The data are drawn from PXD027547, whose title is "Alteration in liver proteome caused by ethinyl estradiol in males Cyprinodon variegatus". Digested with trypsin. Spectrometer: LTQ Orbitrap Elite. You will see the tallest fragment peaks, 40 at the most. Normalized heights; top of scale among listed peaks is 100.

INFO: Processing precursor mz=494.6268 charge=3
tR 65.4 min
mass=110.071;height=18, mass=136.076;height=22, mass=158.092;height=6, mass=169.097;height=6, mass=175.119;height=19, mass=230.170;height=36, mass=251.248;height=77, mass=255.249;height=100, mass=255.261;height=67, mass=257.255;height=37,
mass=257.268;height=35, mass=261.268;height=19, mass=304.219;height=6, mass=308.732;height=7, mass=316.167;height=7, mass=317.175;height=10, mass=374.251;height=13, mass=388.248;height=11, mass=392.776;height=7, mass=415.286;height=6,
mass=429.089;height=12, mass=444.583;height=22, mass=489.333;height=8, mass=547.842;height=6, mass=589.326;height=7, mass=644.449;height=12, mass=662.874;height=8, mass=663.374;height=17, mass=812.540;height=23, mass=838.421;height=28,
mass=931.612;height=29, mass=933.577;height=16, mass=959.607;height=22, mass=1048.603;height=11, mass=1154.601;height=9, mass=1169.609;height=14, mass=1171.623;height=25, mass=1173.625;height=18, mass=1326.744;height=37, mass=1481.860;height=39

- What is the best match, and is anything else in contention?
  (+229.16)-GK(+229.16)PAFYQGR (98%)

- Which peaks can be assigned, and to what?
  1481.860 precursor | 230.170 whole tag | 931.612 a5 | 838.421 y7 | 812.540 b4 | 136.076 imm(Y) | 959.607 b5 | 175.119 y1 | 644.449 b2 | 158.092 y1-NH3

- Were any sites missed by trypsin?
  None were missed.

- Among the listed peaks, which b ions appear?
  b2, b4 and b5.